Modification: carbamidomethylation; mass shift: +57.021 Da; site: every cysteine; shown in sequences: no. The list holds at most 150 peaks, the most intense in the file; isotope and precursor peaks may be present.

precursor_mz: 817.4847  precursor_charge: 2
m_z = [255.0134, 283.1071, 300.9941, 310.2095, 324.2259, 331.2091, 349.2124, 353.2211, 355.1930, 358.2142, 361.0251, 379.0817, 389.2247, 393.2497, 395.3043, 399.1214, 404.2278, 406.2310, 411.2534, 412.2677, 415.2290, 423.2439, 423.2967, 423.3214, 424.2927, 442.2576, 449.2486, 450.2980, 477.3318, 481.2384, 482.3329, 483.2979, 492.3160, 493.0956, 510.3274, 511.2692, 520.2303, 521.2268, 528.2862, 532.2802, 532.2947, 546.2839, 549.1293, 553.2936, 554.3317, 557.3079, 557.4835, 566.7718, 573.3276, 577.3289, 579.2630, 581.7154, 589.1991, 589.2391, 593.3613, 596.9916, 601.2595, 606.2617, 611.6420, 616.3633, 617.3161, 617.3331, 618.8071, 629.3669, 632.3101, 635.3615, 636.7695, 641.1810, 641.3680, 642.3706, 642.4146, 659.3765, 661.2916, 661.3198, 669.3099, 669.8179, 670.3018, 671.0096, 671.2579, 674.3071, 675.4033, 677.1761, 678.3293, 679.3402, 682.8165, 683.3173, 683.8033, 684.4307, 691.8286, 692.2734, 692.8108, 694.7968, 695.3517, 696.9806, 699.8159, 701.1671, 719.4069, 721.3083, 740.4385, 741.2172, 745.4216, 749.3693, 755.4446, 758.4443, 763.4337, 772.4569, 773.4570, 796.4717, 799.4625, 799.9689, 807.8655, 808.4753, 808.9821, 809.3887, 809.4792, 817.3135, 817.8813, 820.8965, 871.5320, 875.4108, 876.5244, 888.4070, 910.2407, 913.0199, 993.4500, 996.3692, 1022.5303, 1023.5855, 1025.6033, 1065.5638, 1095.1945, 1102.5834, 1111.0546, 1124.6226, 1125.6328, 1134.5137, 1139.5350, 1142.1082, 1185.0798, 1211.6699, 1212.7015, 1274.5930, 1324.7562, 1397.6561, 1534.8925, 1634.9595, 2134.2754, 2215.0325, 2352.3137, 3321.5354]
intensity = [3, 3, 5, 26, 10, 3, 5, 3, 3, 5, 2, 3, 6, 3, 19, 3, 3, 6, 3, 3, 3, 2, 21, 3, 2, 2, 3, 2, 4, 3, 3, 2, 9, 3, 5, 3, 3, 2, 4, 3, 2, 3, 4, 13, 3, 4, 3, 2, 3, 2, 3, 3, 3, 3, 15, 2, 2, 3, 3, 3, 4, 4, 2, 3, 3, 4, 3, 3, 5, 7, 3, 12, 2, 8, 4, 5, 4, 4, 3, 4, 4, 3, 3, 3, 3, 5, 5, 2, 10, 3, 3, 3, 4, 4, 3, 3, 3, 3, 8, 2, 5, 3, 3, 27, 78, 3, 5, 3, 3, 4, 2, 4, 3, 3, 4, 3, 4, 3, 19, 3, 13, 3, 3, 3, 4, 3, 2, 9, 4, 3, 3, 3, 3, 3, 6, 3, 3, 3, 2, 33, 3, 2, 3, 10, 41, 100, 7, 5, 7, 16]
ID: VPLISTFIPIFGTTK (very strong, 99%)
PTMs: none; Explained intensity: 44%; Backbone bonds with an ion: 11 of 14; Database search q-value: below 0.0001; Source protein: UBX domain-containing protein 10 (ucp10, O74498); Taxon: Schizosaccharomyces pombe; Precursor neutral mass: 1632.955 Da
Annotation: 310.2095 is b(3), 324.2259 is internal PLI, 349.2124 is y(3), 358.2142 is internal FIP, 395.3043 is a(4), 406.2310 is y(4), 423.2967 is b(4), 482.3329 is a(5), 492.3160 is b(5)-18, 510.3274 is b(5), 553.2936 is y(5), 593.3613 is b(6)-18, 617.3331 is internal PIFGTT, 659.3765 is internal PLISTF, 719.4069 is y(13)^2, 740.4385 is b(7)-18, 745.4216 is y(7)-18, 758.4443 is b(7), 763.4337 is y(7), 808.4753 is prec-18^2, 808.9821 is prec-18^2+i, 809.4792 is prec-18^2+2i, 871.5320 is b(8), 876.5244 is y(8), 1023.5855 is y(9), 1124.6226 is y(10), 1211.6699 is y(11), 1324.7562 is y(12), 1534.8925 is y(14)

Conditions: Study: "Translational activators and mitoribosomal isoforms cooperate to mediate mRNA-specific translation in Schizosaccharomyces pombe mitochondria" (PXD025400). Sample from Schizosaccharomyces pombe 927. Sample conditions: material: mitochondria; extract: anti-cMyc immunoprecipitate. The digest was prepared with trypsin. Mass spectrometer: timsTOF Pro.